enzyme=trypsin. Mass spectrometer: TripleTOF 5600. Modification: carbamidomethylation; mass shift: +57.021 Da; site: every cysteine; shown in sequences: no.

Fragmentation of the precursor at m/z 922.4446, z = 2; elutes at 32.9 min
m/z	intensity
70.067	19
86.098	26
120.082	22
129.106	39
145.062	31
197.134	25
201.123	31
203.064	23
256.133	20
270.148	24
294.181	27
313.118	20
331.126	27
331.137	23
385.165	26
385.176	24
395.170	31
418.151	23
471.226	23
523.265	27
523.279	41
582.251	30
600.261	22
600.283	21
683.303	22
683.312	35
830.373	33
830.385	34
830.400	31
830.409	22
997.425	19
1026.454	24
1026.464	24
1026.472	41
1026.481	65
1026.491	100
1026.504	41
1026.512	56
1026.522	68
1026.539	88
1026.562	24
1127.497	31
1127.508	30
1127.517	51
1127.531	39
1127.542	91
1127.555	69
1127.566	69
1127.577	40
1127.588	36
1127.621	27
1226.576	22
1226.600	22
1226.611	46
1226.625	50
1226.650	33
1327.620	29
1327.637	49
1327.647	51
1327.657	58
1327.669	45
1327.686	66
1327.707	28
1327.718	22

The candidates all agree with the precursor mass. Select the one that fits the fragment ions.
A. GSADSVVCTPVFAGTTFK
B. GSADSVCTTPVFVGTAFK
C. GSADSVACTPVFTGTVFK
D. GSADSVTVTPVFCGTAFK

The answer is D, GSADSVTVTPVFCGTAFK. Ion types: b and y; matched: 5 for A, 6 for B, 5 for C and 11 for D.

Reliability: firm, 99%
Fragment ions: {"294.181": "y2", "523.279": "y5", "683.312": "y6", "830.385": "y7", "1026.504": "y9", "1127.555": "y10", "1226.625": "y11", "1327.669": "y12", "145.062": "b2", "331.126": "b4", "418.151": "b5", "313.118": "b4-H2O", "600.261": "b7-H2O", "70.067": "imm P", "120.082": "imm F"}